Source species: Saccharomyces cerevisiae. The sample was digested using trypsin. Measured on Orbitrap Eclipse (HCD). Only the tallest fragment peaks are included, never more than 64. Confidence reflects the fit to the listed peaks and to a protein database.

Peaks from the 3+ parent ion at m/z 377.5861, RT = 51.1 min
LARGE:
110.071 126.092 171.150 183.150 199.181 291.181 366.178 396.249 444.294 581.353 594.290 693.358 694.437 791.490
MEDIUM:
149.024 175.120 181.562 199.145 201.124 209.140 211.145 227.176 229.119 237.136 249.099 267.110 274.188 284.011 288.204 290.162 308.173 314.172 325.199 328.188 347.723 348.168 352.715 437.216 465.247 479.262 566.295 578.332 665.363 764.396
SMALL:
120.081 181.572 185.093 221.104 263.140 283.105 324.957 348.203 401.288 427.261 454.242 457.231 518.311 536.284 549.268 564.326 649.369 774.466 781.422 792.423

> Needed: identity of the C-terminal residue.
Residue: arginine (R).

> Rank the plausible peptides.
ILIPLHK[Acetyl]VR
Certainty: 99%
Competing matches: none

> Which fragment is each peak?
175.12: y1
274.19: y2
444.29: y3
581.35: y4
291.18: y4^2+
694.44: y5
347.72: y5^2+
791.49: y6
396.25: y6^2+
227.18: b2
564.33: y4-NH3
774.47: y6-NH3
199.18: a2
348.20: int PLH
518.31: int PLHK[Acetyl]
110.07: imm H
126.09: imm K(ac)-NH3